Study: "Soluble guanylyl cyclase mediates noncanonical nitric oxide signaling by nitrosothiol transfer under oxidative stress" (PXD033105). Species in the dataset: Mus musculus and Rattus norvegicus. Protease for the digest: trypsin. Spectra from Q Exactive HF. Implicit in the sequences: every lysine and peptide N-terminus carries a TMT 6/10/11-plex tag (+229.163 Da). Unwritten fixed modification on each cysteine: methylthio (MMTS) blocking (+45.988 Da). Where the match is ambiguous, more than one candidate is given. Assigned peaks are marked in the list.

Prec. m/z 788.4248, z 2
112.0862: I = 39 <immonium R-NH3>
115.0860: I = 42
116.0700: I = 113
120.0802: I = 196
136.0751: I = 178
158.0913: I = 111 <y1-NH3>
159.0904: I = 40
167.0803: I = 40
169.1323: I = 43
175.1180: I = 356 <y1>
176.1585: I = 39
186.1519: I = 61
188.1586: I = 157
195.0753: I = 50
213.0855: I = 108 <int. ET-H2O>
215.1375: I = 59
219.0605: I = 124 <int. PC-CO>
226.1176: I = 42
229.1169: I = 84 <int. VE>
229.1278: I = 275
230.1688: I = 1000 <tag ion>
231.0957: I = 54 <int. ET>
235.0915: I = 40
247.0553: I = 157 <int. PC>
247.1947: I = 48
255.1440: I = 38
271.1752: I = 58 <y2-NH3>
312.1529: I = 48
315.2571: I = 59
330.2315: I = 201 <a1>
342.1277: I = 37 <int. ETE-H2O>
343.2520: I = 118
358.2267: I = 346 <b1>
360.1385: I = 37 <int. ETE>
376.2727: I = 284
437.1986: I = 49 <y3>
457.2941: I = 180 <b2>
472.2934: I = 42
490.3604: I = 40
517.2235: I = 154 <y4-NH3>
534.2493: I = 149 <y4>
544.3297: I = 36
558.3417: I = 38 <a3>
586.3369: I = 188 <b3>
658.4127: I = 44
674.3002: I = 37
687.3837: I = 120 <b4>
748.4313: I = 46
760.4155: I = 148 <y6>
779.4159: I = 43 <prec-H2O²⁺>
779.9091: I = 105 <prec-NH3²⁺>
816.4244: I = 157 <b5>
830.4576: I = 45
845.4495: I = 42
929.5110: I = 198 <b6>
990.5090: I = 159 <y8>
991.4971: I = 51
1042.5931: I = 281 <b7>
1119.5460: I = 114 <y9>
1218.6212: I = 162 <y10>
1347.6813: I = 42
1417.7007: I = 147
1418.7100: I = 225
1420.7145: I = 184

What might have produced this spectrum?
{"QVETELLPCLR": "near certain"}

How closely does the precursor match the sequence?
Referenced to the computed m/z of 788.4254, the error is -0.8 ppm.

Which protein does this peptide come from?
Aflatoxin B1 aldehyde reductase member 2 (Akr7a2, Q8CG45, Rattus norvegicus), residues 214 to 224.

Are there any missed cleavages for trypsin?
No, none.